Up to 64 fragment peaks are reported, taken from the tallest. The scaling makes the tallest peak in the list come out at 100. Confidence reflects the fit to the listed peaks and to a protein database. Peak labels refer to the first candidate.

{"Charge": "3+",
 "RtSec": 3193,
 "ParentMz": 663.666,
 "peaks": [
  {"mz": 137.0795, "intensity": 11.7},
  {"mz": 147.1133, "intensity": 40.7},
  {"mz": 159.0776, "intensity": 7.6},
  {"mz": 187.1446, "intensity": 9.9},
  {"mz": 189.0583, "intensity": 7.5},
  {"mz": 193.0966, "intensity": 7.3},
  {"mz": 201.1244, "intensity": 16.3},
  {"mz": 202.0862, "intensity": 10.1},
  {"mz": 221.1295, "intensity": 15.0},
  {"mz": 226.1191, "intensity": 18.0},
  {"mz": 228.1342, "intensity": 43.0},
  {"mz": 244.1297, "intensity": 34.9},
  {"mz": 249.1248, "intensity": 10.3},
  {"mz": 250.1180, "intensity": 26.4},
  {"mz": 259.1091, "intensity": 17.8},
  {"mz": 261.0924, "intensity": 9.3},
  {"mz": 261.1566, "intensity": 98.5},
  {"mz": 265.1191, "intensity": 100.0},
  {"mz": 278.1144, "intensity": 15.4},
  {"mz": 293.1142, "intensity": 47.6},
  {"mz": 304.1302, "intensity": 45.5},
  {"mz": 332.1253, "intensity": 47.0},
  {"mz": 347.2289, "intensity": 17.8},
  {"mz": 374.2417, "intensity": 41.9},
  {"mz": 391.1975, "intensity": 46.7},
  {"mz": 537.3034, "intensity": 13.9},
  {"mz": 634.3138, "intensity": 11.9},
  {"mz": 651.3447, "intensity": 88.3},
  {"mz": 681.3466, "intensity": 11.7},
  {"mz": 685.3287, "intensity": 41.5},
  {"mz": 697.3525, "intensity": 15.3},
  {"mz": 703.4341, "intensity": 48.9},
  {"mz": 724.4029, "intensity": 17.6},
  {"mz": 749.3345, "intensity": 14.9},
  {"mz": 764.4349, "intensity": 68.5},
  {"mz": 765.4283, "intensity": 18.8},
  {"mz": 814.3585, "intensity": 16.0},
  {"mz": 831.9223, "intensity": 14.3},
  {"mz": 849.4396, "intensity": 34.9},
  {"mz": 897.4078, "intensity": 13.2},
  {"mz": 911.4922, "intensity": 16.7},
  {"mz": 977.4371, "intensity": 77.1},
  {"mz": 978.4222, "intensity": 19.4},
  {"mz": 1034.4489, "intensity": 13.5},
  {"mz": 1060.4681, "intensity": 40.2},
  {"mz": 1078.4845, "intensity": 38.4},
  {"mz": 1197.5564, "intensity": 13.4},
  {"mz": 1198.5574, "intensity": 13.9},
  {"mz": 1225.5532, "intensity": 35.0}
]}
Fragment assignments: 147.1133 [y(1)], 261.1566 [y(2)], 374.2417 [y(3)], 537.3034 [y(4)], 651.3447 [y(5)], 764.4349 [y(6)], 293.1142 [b(2)], 977.4371 [b(8)], 1078.4845 [b(9)], 1225.5532 [b(10)], 244.1297 [y(2)-NH3], 1060.4681 [b(9)-H2O], 265.1191 [a(2)], 1197.5564 [a(10)], 221.1295 [int TF-CO], 228.1342 [int IN], 249.1248 [int TF], 250.1180 [int NY-CO], 278.1144 [int NY], 391.1975 [int INY], 1198.5574 [a(10) isotope]
Interpretation: YEQGRDLDTFINYINK
Confidence in the match: almost certain
Modifications: none
Formula: C89H133N23O29
Theoretical neutral mass: 1987.9640 Da
Cleavages seen: 9 of 15
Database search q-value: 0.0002
Measured neutral mass: 1987.976 Da
Order not shown by the fragments: Y1-E2, Q3-D8

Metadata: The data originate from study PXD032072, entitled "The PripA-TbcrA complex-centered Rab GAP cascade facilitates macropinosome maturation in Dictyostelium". The sample under study is from Dictyostelium discoideum. Digest: trypsin. Tandem mass spectra were obtained on Q Exactive by means of HCD fragmentation.